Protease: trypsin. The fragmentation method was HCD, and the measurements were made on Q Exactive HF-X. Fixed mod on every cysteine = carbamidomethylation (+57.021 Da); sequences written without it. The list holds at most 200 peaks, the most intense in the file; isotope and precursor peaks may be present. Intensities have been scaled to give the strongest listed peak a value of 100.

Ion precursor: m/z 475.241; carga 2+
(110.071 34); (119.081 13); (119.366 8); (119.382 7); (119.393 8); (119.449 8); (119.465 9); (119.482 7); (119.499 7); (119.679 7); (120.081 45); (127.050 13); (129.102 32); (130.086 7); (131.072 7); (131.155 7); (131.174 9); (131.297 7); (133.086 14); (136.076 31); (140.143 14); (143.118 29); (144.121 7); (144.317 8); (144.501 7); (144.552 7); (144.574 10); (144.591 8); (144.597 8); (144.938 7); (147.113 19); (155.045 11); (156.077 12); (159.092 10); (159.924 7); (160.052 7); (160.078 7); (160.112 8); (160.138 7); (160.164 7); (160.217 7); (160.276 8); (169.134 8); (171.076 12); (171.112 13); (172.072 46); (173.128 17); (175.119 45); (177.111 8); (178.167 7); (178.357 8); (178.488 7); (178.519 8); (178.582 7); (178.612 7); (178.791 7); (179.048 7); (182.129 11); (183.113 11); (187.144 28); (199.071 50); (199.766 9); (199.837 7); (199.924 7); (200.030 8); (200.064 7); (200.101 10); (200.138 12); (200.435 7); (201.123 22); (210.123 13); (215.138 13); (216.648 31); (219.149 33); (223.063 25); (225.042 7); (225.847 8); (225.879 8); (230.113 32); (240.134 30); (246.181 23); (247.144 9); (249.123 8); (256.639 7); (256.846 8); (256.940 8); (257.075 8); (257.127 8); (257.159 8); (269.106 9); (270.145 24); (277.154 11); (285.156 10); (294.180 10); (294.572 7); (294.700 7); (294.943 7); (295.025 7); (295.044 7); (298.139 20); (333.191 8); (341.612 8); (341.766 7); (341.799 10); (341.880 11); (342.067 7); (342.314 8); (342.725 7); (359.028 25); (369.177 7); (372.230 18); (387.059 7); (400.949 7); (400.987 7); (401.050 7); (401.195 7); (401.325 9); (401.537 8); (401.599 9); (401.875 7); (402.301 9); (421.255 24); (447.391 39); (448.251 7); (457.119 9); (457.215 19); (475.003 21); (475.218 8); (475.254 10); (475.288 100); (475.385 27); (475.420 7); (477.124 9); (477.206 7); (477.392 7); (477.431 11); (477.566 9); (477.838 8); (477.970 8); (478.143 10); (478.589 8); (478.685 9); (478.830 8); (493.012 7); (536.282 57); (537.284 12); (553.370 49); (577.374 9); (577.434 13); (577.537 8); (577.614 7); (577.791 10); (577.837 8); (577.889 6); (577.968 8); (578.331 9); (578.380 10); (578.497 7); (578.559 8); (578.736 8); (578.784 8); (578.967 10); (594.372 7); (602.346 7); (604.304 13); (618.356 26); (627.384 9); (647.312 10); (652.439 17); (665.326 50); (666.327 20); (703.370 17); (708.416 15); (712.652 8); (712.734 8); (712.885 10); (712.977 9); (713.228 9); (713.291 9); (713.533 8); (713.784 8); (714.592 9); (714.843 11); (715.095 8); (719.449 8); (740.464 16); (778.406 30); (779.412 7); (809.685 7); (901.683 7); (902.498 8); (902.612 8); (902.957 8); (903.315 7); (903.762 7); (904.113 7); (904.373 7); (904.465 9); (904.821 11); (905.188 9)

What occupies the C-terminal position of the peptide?
That is arginine (R).

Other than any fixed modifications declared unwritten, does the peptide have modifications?
The answer is no.

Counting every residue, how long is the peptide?
The peptide is 8 residues long.

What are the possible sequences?
GNLEDFVR
Reliability: 0.98

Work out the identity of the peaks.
{"175.119": "y1", "421.255": "y3", "536.282": "y4", "665.326": "y5", "778.406": "y6", "172.072": "b2", "285.156": "b3", "647.312": "y5-H2O", "155.045": "b2-NH3", "257.159": "a3", "120.081": "immonium F", "537.284": "y4 13C", "666.327": "y5 13C", "779.412": "y6 13C"}

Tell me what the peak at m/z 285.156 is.
The m/z 285.156 peak is b3, meaning the first 3 residues (GNL), charge 1+.